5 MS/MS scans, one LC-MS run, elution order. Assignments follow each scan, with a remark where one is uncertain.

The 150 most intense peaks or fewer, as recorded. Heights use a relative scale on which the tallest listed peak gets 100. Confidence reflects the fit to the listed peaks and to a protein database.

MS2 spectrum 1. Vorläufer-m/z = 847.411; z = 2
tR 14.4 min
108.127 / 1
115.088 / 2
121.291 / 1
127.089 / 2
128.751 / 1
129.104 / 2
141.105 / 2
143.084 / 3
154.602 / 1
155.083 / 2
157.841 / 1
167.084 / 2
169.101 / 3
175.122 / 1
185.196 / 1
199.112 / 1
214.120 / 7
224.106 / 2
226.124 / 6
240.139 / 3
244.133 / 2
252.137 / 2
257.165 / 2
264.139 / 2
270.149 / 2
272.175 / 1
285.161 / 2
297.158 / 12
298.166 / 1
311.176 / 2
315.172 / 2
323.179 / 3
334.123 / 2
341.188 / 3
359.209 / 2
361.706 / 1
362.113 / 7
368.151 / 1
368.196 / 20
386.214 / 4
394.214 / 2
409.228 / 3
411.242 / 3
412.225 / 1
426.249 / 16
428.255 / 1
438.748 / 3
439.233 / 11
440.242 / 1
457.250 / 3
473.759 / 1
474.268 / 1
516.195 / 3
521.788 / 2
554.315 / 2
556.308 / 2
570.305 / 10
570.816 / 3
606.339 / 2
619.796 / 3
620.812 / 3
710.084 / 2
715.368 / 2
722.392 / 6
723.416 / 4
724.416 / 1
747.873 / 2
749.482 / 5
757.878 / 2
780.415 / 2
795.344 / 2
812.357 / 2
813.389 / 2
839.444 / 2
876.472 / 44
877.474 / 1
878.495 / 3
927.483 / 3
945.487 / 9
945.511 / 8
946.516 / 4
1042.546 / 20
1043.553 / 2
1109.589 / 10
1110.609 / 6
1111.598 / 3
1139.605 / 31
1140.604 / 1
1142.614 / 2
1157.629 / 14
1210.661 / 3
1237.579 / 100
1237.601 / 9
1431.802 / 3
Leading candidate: AAAATAPPS[Phospho]PGPAQPGPR (confidence 99%)
Peak annotations: 115.088 is a2; 127.089 is int(PG-CO); 143.084 is b2; 155.083 is int(PG); 175.122 is y1; 214.120 is b3; 244.133 is int(AAT); 252.137 is int(PGP); 270.149 is int(TAP); 272.175 is y2; 285.161 is b4; 297.158 is int(PAQ); 362.113 is int(PPS[Phospho]); 368.196 is b5-H2O; 386.214 is b5; 394.214 is int(PAQP); 409.228 is y4-NH3; 426.249 is y4; 438.748 is y9++; 439.233 is b6-H2O; 457.250 is b6; 521.788 is y11-H3PO4++; 554.315 is y5; 570.305 is y12-H3PO4++; 722.392 is y7; 876.472 is y9; 877.474 is y9 M+1; 945.487 is y10-H3PO4; 1042.546 is b13-H3PO4; 1043.553 is b13-H3PO4 M+1; 1139.605 is y12-H3PO4; 1140.604 is y12-H3PO4 M+1; 1210.661 is y13-H3PO4; 1237.579 is y12

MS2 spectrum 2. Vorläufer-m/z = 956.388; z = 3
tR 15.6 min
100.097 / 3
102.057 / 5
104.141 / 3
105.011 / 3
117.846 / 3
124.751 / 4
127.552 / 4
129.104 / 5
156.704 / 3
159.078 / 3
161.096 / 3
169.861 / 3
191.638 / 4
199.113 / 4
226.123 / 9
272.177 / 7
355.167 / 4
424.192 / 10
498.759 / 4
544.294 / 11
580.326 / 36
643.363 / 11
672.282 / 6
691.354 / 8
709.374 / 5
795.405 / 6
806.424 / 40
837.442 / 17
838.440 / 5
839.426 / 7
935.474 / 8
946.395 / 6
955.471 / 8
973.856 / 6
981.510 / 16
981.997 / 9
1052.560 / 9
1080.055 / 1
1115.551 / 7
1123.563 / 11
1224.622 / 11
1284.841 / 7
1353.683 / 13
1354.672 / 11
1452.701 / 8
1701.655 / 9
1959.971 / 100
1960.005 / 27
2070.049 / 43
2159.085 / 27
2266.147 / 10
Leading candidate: SAEPTREPGAEAES[Phospho]GSES[Phospho]EPEPGPGPR (confidence 10%) or SAEPT[Phospho]REPGAEAESGSES[Phospho]EPEPGPGPR (confidence 10%) or SAEPTREPGAEAESGS[Phospho]ES[Phospho]EPEPGPGPR (confidence 10%) or SAEPTREPGAEAES[Phospho]GS[Phospho]ESEPEPGPGPR (confidence 5%)
Peak annotations, assuming the first: 102.057 is immonium E; 159.078 is b2; 272.177 is y2; 580.326 is y6; 691.354 is y7-H2O; 709.374 is y7; 806.424 is y8; 935.474 is y9

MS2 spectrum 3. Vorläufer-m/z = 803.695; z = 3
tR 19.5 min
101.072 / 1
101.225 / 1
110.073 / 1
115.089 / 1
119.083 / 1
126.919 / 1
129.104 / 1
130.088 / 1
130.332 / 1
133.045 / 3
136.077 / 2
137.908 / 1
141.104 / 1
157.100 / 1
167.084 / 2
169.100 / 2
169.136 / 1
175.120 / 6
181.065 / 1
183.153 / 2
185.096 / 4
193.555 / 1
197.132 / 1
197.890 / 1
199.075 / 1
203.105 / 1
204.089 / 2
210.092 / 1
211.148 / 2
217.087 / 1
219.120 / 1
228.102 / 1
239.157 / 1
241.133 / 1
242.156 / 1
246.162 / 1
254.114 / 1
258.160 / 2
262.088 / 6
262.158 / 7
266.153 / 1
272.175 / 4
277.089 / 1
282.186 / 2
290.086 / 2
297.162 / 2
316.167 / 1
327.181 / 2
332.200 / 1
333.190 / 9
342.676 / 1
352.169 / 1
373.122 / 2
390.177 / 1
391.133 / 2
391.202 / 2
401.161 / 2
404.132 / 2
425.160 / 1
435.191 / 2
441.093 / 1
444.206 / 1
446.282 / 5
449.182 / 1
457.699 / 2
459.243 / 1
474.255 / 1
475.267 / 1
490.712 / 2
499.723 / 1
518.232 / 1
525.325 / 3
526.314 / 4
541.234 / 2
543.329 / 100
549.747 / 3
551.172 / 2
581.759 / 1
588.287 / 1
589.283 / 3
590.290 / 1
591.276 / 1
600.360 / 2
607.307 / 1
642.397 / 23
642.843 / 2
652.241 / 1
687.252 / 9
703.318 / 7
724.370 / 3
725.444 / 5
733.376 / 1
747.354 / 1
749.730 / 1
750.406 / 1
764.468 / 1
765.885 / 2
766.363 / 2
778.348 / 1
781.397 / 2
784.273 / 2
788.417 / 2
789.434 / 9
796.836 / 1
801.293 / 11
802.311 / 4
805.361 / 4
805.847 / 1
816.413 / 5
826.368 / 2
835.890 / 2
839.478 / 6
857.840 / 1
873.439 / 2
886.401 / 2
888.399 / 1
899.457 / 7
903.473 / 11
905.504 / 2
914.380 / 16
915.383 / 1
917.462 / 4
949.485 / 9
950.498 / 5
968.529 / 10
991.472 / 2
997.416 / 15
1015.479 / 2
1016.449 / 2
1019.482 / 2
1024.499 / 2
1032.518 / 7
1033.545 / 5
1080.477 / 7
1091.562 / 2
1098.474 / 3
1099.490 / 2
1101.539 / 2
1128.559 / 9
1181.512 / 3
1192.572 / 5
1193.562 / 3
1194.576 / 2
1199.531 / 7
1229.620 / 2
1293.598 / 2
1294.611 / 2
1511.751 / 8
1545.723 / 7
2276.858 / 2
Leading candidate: TRS[Phospho]FDNLTTTC[Carbamidomethyl]ENM[Oxidation]VPLASR (confidence 95%)
Peak annotations: 133.045 is immonium C(cam); 175.120 is y1; 203.105 is int(TT); 241.133 is b2-NH3; 258.160 is b2; 262.088 is int(TC[Carbamidomethyl]); 262.158 is y2; 316.167 is y3-NH3; 327.181 is b3-H3PO4; 333.190 is y3; 352.169 is b6-H3PO4++; 373.122 is int(TC[Carbamidomethyl]E-H2O); 391.133 is int(TC[Carbamidomethyl]E); 425.160 is b3; 446.282 is y4; 449.182 is b7-NH3++; 457.699 is b7++; 474.255 is b4-H3PO4; 525.325 is y5-H2O; 543.329 is y5; 549.747 is b9-H2O++; 589.283 is b5-H3PO4; 590.290 is b5-H3PO4 M+1; 642.397 is y6; 687.252 is b5; 703.318 is b6-H3PO4; 784.273 is b6-NH3; 789.434 is y7; 801.293 is b6; 816.413 is b7-H3PO4; 839.478 is y8-CH4SO; 903.473 is y8; 914.380 is b7; 915.383 is b7 M+1; 917.462 is b8-H3PO4; 997.416 is b8-H2O; 1015.479 is y9-NH3; 1032.518 is y9; 1098.474 is b9-H2O; 1128.559 is y10-CH4SO; 1199.531 is b10-H2O; 1293.598 is y11; 1294.611 is y11 M+1

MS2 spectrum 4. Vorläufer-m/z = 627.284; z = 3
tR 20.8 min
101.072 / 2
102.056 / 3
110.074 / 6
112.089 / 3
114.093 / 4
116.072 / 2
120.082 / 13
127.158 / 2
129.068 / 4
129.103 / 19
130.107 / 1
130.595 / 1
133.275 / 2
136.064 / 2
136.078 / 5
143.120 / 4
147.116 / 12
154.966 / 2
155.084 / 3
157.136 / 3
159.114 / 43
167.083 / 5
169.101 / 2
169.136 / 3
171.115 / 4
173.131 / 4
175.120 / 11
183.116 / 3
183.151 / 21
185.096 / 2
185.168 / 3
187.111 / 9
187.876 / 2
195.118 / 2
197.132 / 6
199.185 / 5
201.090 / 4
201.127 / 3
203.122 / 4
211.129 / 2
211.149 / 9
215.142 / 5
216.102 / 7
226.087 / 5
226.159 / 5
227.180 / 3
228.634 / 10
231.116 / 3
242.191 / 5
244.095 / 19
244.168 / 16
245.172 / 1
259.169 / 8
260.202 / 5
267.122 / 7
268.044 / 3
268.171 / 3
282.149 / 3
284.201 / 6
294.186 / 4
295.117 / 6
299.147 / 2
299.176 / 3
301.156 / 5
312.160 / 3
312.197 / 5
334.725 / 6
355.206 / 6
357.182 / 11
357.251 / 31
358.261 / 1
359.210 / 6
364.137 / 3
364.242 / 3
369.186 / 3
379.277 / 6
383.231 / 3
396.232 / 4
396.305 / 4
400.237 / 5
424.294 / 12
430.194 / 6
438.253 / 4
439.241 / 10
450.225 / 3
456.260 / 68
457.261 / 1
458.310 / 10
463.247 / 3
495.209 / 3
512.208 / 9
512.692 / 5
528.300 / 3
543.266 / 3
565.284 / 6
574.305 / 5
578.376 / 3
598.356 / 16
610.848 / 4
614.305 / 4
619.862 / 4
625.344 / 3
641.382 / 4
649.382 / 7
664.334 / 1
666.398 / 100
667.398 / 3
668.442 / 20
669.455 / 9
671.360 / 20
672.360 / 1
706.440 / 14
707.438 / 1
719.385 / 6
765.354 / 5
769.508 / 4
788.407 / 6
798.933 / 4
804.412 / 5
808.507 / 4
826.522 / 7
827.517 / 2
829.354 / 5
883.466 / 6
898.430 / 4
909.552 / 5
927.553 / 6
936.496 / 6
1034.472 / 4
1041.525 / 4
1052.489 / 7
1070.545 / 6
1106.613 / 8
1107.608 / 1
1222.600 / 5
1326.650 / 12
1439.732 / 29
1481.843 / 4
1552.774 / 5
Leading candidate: M[Oxidation]FS[Phospho]LQHDC[Carbamidomethyl]VPLPPSR (confidence 90%)
Peak annotations: 101.072 is immonium Q; 110.074 is immonium H; 112.089 is immonium R-NH3; 120.082 is immonium F; 175.120 is y1; 228.634 is y4++; 231.116 is b2-CH4SO; 267.122 is a2; 282.149 is int(PPS); 295.117 is b2; 359.210 is y3; 364.137 is b3-H3PO4; 383.231 is y7++; 438.253 is y4-H2O; 439.241 is y4-NH3; 456.260 is y4; 457.261 is y4 M+1; 463.247 is y8++; 649.382 is y6-NH3; 666.398 is y6; 667.398 is y6 M+1

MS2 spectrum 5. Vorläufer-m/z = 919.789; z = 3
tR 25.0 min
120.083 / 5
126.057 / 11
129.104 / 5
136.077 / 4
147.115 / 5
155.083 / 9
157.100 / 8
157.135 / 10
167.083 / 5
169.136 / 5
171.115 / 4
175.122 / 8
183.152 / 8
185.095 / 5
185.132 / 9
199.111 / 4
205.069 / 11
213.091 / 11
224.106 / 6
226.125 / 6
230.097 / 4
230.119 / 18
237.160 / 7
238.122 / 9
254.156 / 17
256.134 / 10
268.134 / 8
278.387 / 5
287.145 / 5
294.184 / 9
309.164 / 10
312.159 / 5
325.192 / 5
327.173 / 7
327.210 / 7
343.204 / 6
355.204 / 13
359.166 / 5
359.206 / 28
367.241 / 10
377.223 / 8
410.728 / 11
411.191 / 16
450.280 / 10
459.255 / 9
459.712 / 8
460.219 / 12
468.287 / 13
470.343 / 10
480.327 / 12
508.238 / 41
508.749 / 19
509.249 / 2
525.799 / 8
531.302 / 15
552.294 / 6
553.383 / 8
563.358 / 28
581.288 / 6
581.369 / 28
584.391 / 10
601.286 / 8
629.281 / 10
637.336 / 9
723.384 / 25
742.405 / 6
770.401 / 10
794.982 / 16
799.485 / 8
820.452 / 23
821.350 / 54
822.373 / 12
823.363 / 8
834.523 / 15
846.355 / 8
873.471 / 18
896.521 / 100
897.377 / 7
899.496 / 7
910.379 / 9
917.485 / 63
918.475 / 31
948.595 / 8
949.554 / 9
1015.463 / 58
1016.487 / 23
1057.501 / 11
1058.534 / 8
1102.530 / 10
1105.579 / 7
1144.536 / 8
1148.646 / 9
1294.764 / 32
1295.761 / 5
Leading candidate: TPGVLLPGVGGPSAFGM[Oxidation]TSPPPPTS[Phospho]PSR (confidence 80%) or TPGVLLPGVGGPSAFGM[Oxidation]TSPPPPT[Phospho]SPSR (confidence 10%)
Peak annotations, assuming the first: 120.083 is immonium F; 171.115 is a2; 175.122 is y1; 199.111 is b2; 238.122 is b3-H2O; 256.134 is b3; 355.204 is b4; 359.206 is y3; 367.241 is int(PGVL); 410.728 is y8-H3PO4++; 411.191 is y7++; 450.280 is b5-H2O; 459.255 is y9-H3PO4++; 459.712 is y8++; 468.287 is b5; 480.327 is int(PGVLL); 508.238 is y9++; 563.358 is b6-H2O; 581.369 is b6; 723.384 is y7-H3PO4; 820.452 is y8-H3PO4; 821.350 is y7; 834.523 is b9; 917.485 is y9-H3PO4; 1015.463 is y9; 1105.579 is y11-H3PO4

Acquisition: The sample comes from Mus musculus. Conditions of this sample: strain: D10.G4.1 T cell line; material: CD4+ T cells; time: 10 min; medium: RPMI 1640 with 10% fetal bovine serum and IL-2; extract: Fe-NTA phosphopeptide enrichment of tryptic digest. The enzyme used for digestion was trypsin. Measured on Q Exactive HF.